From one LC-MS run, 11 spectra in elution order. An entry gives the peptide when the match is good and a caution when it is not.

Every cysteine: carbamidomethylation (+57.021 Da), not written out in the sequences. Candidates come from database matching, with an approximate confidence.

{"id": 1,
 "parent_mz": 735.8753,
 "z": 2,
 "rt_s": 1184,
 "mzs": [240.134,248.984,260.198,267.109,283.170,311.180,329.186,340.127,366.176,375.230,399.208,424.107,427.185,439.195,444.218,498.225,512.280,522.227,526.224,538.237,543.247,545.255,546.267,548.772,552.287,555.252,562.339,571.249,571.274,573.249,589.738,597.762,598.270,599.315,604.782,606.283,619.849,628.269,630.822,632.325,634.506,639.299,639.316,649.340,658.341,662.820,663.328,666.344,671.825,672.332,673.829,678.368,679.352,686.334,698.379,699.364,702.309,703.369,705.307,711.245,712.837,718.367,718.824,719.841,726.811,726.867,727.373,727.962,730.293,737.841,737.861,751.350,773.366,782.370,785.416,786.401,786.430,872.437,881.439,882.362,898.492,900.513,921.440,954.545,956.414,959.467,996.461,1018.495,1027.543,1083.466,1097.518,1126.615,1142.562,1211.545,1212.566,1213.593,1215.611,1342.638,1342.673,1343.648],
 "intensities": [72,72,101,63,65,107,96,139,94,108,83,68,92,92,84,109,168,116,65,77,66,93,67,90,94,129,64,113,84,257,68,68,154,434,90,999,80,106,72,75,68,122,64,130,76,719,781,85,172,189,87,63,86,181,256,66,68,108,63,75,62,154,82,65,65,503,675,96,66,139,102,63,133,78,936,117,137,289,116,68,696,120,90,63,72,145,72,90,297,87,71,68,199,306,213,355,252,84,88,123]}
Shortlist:
1. KEADELSVSHDIK, very high
Matched peaks: {"b2-18": 240.134, "y2": 260.198, "b3": 329.186, "int(SHD)": 340.127, "int(HDI)": 366.176, "y3": 375.230, "b4-17": 427.185, "int(VSHD)": 439.195, "y4": 512.280, "a5": 545.255, "b10^2+": 548.772, "b5-18": 555.252, "b5": 573.249, "b11-17^2+": 597.762, "y5": 599.315, "b11^2+": 606.283, "a6": 658.341, "b12^2+": 662.820, "y12^2+": 671.825, "y12^2+ 13C": 672.332, "b6": 686.334, "y6": 698.379, "parent-18^2+": 726.867, "parent-17^2+": 727.373, "b7": 773.366, "y7": 785.416, "b8": 872.437, "y8": 898.492, "b9": 959.467, "y9": 1027.543, "y10": 1142.562, "b11": 1211.545, "y11": 1213.593, "y12": 1342.638, "y12 13C": 1343.648}

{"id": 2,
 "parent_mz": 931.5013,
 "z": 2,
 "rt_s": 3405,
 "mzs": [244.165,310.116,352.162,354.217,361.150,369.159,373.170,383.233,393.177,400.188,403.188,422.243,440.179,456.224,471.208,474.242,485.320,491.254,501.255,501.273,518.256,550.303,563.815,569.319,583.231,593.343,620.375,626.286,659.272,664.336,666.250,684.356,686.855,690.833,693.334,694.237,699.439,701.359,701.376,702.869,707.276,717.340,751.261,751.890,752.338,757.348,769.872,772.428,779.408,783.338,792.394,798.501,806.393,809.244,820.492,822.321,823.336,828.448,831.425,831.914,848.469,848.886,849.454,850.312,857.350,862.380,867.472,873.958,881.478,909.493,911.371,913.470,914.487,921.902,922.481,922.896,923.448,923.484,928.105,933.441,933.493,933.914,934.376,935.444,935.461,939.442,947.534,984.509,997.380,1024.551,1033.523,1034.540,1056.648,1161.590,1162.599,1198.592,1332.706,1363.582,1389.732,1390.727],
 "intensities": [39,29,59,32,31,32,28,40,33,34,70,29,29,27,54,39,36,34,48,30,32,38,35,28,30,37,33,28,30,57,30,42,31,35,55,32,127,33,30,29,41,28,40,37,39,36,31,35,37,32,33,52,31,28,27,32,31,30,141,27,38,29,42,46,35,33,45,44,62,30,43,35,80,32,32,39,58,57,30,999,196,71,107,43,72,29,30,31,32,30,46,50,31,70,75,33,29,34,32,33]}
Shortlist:
1. TKENGYLEEVPQLTIK, high
Matched peaks: {"b6": 693.334, "y6": 699.439, "y7": 798.501, "b7": 806.393, "b15-18^2+": 849.454, "parent-18^2+": 922.481, "b8": 935.444}

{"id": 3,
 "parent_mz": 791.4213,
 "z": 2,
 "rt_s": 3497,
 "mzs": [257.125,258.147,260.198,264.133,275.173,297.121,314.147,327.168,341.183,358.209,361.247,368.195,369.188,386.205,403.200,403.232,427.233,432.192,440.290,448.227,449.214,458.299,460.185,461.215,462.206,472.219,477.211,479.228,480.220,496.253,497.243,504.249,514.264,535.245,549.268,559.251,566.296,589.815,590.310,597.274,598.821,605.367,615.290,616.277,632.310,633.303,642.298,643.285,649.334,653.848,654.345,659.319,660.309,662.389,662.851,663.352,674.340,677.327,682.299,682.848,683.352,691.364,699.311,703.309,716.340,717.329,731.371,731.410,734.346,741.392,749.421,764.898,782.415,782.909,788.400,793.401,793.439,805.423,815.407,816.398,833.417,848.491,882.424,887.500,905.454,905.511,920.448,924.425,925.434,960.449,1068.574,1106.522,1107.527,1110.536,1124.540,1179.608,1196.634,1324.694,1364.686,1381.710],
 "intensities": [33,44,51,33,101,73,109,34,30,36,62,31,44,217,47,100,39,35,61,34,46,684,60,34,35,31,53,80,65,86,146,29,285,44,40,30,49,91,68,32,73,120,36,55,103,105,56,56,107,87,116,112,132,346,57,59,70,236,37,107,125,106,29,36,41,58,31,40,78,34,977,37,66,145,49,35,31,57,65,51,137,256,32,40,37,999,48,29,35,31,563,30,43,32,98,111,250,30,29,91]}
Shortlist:
1. SLGQQYGVSGFPTIK, very high
Matched peaks: {"int(QQ)": 257.125, "b3": 258.147, "y2": 260.198, "int(GQQ)": 314.147, "a4": 358.209, "y3": 361.247, "b4-18": 368.195, "b4": 386.205, "int(GFPT)": 403.200, "int(LGQQ)": 427.233, "y4-18": 440.290, "y4": 458.299, "int(GQQY)": 477.211, "b5-18": 496.253, "b5": 514.264, "y11-18^2+": 589.815, "y11-17^2+": 590.310, "y11^2+": 598.821, "y5": 605.367, "a6": 649.334, "y12-18^2+": 653.848, "y12-18^2+ 13C": 654.345, "b6-18": 659.319, "y6": 662.389, "y12^2+": 662.851, "y12^2+ 13C": 663.352, "b6": 677.327, "y13-17^2+": 682.848, "y13-17^2+ 13C": 683.352, "y13^2+": 691.364, "b7-18": 716.340, "b7-17": 717.329, "y7-18": 731.410, "b7": 734.346, "y7": 749.421, "parent-18^2+": 782.415, "parent-17^2+": 782.909, "a8": 805.423, "b8-18": 815.407, "b8-17": 816.398, "b8": 833.417, "y8": 848.491, "y9-18": 887.500, "y9": 905.511, "b9": 920.448, "b10-17": 960.449, "y10": 1068.574, "b11-18": 1106.522, "b11": 1124.540, "y11-17": 1179.608, "y11": 1196.634, "y12": 1324.694, "y13-17": 1364.686, "y13": 1381.710}

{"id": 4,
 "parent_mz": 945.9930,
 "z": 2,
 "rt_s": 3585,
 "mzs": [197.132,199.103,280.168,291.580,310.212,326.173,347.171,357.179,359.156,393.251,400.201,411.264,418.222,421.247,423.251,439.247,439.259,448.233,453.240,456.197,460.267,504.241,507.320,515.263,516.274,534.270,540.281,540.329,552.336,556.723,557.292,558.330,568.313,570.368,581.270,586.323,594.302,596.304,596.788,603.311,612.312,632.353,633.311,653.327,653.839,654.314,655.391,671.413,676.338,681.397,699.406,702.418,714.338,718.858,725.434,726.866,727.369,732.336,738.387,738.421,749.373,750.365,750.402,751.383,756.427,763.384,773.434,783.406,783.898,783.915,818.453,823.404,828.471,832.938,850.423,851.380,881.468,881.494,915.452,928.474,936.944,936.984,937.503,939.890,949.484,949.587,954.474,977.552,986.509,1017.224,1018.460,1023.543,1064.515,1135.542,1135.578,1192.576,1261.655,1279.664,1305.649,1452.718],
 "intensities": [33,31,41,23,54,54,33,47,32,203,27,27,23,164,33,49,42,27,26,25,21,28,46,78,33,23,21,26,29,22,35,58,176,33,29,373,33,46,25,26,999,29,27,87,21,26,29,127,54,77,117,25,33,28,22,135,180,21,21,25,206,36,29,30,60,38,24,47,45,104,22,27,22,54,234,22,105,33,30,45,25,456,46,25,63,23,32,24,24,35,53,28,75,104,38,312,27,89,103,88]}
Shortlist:
1. EPVIFIGADVTHPPAGDR, very high
Matched peaks: {"int(PVI)": 310.212, "b3": 326.173, "y3": 347.171, "int(IGAD)": 357.179, "y4-18": 400.201, "b4-18": 421.247, "b4": 439.259, "y5": 515.263, "a5": 558.330, "b5-18": 568.313, "int(PVIFI)": 570.368, "b5": 586.323, "y6-18": 594.302, "y12^2+": 596.788, "y6": 612.312, "y13^2+": 653.327, "a6": 671.413, "b6-18": 681.397, "b6": 699.406, "y14^2+": 726.866, "y14^2+ 13C": 727.369, "y7-17": 732.336, "b7-18": 738.421, "y7": 749.373, "b7": 756.427, "y15^2+": 783.406, "y16^2+": 832.938, "y8": 850.423, "y17^2+": 881.468, "parent-18^2+": 936.984, "y9": 949.484, "b10-18": 1023.543, "y10": 1064.515, "y11": 1135.542, "y12": 1192.576, "b12-18": 1261.655, "b12": 1279.664, "y13": 1305.649, "y14": 1452.718}

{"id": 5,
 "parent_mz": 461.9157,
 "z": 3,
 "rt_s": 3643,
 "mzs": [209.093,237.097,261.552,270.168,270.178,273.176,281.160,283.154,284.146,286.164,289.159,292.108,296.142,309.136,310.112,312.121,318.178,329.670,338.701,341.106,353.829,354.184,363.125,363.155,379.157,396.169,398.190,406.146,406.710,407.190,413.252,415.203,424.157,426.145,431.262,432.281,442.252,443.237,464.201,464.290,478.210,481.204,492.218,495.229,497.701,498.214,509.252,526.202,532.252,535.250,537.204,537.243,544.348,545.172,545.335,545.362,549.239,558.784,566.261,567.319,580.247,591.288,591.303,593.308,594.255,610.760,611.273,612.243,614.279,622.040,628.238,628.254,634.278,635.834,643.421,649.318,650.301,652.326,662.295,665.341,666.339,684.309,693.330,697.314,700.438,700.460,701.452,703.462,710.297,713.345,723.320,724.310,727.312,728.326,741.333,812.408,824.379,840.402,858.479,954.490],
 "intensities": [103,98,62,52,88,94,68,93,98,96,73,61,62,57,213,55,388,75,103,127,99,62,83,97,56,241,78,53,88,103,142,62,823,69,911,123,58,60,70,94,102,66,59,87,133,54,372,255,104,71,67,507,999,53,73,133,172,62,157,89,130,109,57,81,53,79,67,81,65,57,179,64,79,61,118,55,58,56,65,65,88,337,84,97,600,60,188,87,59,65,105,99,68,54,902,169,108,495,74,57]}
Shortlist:
1. GDHNIFGVLIGNK, very high
Matched peaks: {"b3-18": 292.108, "b3": 310.112, "y3": 318.178, "b4-18": 406.146, "y4-18": 413.252, "b4": 424.157, "y4": 431.262, "a5": 509.252, "b5": 537.243, "y5": 544.348, "y6": 643.421, "b6": 684.309, "y7": 700.438, "b7-18": 723.320, "b7-17": 724.310, "b7": 741.333, "a8": 812.408, "b8": 840.402}

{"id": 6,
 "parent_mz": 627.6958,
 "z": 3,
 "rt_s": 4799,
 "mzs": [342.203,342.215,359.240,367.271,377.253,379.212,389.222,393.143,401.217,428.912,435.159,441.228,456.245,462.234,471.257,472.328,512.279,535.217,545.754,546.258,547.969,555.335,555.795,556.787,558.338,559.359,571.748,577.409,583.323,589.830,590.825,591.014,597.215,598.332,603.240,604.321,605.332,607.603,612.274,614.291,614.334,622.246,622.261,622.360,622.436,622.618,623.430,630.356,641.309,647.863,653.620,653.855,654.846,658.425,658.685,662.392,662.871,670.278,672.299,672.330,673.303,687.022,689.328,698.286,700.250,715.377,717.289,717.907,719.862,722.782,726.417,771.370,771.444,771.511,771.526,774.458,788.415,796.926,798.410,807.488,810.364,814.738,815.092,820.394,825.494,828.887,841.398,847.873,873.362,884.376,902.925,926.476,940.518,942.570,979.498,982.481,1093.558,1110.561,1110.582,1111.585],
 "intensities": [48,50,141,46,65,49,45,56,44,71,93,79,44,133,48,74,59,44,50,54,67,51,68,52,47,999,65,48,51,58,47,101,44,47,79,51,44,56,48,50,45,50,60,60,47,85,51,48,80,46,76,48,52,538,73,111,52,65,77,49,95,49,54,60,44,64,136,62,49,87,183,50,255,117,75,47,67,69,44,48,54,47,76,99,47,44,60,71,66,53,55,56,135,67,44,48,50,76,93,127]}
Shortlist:
1. GKLPILDSDGNLVSLIAR, low
2. GKLPIIDSDGNLVSLIAR, low
Matched peaks, taking the likeliest candidate: {"int(ILD)": 342.203, "y3-17": 342.215, "y3": 359.240, "y7-18^2+": 377.253, "y4": 472.328, "b11^2+": 555.795, "y5": 559.359, "b6": 622.436, "y6": 658.425, "y7": 771.511, "y9": 942.570, "b10-17": 979.498, "b11-17": 1093.558, "b11": 1110.582, "b11 13C": 1111.585}

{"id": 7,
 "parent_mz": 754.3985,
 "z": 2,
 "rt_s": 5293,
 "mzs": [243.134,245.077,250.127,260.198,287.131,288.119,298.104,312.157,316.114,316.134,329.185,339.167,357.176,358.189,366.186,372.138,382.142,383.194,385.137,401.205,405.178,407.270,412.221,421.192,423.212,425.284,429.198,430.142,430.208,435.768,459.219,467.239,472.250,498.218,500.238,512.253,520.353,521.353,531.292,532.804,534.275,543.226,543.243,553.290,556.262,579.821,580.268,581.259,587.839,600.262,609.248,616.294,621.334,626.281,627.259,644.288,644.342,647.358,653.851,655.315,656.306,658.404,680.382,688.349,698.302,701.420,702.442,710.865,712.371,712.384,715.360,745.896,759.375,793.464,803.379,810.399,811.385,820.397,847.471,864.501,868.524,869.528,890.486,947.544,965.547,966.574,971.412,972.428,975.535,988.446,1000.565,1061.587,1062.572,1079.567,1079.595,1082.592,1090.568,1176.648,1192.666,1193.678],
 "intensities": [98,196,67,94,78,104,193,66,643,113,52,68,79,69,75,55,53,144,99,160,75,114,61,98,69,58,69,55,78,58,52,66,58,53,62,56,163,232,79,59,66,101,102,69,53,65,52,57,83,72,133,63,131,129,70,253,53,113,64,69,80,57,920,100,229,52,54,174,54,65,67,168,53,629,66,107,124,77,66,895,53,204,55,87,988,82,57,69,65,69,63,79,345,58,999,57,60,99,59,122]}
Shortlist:
1. ADELNTALCLFLK, very high
Matched peaks: {"int(EL)": 243.134, "int(DE)": 245.077, "y2": 260.198, "a3": 288.119, "b3-18": 298.104, "b3": 316.114, "int(LNT)": 329.185, "int(ELN-18)": 339.167, "int(ELN)": 357.176, "a4": 401.205, "y3": 407.270, "int(CLF)": 421.192, "b4": 429.198, "y4": 520.353, "y9-18^2+": 531.292, "int(LCLF)": 534.275, "b5": 543.243, "y10-18^2+": 587.839, "a6": 616.294, "b6-18": 626.281, "b6-17": 627.259, "b6": 644.288, "y5": 680.382, "b7-17": 698.302, "parent-17^2+": 745.896, "y6": 793.464, "b8-18": 810.399, "b8-17": 811.385, "y7-17": 847.471, "y7": 864.501, "y8-18": 947.544, "y8": 965.547, "b9-17": 971.412, "b9": 988.446, "y9-18": 1061.587, "y9-17": 1062.572, "y9": 1079.595, "y10": 1192.666}

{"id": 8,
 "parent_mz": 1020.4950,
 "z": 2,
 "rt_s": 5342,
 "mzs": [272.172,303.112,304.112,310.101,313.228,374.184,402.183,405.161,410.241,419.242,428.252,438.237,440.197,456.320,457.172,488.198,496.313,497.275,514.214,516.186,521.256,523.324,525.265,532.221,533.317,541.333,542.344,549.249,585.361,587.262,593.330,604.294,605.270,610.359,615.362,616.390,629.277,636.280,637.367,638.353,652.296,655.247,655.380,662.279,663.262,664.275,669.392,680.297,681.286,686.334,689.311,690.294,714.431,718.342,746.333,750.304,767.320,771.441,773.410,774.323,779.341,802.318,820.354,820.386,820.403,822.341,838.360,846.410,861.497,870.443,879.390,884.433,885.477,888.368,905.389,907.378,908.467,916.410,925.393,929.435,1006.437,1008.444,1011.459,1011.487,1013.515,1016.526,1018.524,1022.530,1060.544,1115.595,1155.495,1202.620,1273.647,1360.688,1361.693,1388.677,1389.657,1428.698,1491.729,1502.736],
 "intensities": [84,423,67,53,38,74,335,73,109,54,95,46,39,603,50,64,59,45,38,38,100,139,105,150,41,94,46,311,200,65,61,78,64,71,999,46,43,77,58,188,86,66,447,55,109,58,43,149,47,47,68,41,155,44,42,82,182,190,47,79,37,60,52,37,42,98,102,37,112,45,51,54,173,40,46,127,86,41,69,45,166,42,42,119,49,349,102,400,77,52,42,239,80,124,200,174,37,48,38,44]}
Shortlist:
1. NGMVFMSASVMNWEPIVK, very high
Matched peaks: {"b3": 303.112, "a4": 374.184, "b4": 402.183, "y4": 456.320, "a5": 521.256, "b5-17": 532.221, "b5": 549.249, "y5": 585.361, "a6": 652.296, "b6-18": 662.279, "b6-17": 663.262, "b6": 680.297, "b7-17": 750.304, "b7": 767.320, "y6": 771.441, "b8-18": 820.354, "b8": 838.360, "y7": 885.477, "b9-18": 907.378, "b9": 925.393, "b10-18": 1006.437, "parent-18^2+": 1011.487, "y8": 1016.526, "y9": 1115.595, "b11": 1155.495, "y10": 1202.620, "y11": 1273.647, "y12": 1360.688, "y12 13C": 1361.693, "y13": 1491.729}

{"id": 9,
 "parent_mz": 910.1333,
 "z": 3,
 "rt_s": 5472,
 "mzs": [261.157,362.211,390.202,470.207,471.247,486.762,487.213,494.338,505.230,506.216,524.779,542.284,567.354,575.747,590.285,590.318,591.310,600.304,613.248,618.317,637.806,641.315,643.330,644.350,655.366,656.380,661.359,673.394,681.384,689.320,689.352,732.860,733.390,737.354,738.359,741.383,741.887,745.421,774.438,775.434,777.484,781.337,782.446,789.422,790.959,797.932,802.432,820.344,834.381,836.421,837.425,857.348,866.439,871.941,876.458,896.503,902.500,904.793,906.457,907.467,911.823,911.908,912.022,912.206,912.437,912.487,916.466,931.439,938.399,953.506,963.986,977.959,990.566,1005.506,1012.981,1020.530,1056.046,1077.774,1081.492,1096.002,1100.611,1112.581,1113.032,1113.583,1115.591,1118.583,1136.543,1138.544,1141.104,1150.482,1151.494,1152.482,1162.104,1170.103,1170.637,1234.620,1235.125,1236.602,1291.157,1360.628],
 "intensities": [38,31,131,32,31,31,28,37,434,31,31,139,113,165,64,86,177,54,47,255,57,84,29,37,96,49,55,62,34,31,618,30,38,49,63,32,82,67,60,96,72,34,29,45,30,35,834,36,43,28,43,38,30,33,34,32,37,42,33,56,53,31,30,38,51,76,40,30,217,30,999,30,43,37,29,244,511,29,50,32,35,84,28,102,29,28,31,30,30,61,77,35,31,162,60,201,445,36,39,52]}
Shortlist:
1. FLEDIALPVLEKPLPDPVEDCYR, very high
Matched peaks: {"b2": 261.157, "a3": 362.211, "b3": 390.202, "int(LEDI)": 471.247, "b4-18": 487.213, "b4": 505.230, "int(PVLEK)": 567.354, "y9^2+": 575.747, "a5": 590.318, "b5-18": 600.304, "y4": 613.248, "b5": 618.317, "a6": 661.359, "b6": 689.352, "a7": 774.438, "b7": 802.432, "y15-18^2+": 906.457, "y7": 938.399, "y16^2+": 963.986, "y17^2+": 1020.530, "y18^2+": 1056.046, "y19^2+": 1112.581, "y9": 1150.482, "y9 13C": 1151.494, "y20^2+": 1170.103, "y21^2+": 1234.620, "y21^2+ 13C": 1235.125, "y22^2+": 1291.157, "y11": 1360.628}

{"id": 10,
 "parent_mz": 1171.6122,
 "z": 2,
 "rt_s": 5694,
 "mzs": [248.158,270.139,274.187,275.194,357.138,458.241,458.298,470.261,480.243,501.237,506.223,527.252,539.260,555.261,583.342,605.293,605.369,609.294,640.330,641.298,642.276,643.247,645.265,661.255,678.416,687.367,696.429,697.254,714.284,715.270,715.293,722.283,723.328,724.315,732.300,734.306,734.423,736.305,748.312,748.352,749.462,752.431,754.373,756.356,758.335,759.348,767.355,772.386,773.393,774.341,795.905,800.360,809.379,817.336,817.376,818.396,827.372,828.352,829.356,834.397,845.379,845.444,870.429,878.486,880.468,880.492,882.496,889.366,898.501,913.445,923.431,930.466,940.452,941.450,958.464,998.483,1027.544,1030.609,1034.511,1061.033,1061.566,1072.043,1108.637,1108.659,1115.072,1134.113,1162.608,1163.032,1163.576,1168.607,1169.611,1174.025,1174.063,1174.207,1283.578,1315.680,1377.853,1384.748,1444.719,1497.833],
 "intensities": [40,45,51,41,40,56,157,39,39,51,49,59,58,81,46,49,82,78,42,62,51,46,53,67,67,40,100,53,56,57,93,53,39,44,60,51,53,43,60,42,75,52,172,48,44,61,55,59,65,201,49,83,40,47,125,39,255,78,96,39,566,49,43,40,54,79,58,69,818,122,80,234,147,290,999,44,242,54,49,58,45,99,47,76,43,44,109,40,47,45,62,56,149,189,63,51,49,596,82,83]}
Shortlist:
1. ISAWNSDALPIFEPGLDEIVR, high
Matched peaks: {"y2": 274.187, "b4": 458.241, "b5-17": 555.261, "b6-18": 641.298, "b7": 774.341, "b8-18": 827.372, "b8-17": 828.352, "b8": 845.379, "y8-18": 880.492, "y8": 898.501, "a9": 930.466, "b9-18": 940.452, "b9-17": 941.450, "b9": 958.464, "y9": 1027.544, "y20^2+": 1115.072, "parent-18^2+": 1162.608, "b11": 1168.607, "b11 13C": 1169.611, "b12": 1315.680, "y12": 1384.748, "b13": 1444.719, "y13": 1497.833}

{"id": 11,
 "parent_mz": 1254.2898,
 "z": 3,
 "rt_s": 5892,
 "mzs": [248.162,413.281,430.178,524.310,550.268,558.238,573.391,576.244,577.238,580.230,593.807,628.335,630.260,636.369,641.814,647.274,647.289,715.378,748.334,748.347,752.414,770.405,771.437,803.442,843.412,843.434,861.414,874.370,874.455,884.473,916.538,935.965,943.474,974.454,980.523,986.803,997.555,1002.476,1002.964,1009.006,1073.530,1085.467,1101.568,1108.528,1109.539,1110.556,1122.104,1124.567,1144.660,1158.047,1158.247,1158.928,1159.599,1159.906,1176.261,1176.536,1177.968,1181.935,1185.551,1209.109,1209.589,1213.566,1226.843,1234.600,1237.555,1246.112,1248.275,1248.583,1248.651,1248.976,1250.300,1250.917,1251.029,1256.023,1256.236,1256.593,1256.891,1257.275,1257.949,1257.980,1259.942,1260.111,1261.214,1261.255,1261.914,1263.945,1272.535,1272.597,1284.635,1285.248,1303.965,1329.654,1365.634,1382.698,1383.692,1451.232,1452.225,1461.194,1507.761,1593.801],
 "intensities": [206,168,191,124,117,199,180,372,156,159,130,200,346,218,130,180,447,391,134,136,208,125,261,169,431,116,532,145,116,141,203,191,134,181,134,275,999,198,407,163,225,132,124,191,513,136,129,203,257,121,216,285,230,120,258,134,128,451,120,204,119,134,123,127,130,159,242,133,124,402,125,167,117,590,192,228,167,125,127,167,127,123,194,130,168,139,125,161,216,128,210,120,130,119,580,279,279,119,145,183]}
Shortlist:
1. LIVSDLENLPENSACLTLYTNEQGGILDDLIVTK, low
Matched peaks: {"y2": 248.162, "b4": 413.281, "y5": 573.391, "y12^2+": 636.369, "b7-18": 752.414, "y7": 803.442, "b8": 884.473, "y8": 916.538, "b9-17": 980.523, "b9": 997.555, "y20-18^2+": 1124.567, "parent-17^3+": 1248.651, "parent-17^3+ 13C": 1248.976, "y25^2+": 1382.698}

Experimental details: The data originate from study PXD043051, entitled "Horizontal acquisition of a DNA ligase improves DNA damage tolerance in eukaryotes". Sample organism: Adineta vaga. Sample conditions: material: whole animal soluble protein extract. The proteins were cleaved with trypsin. Note that the instrument was timsTOF Pro.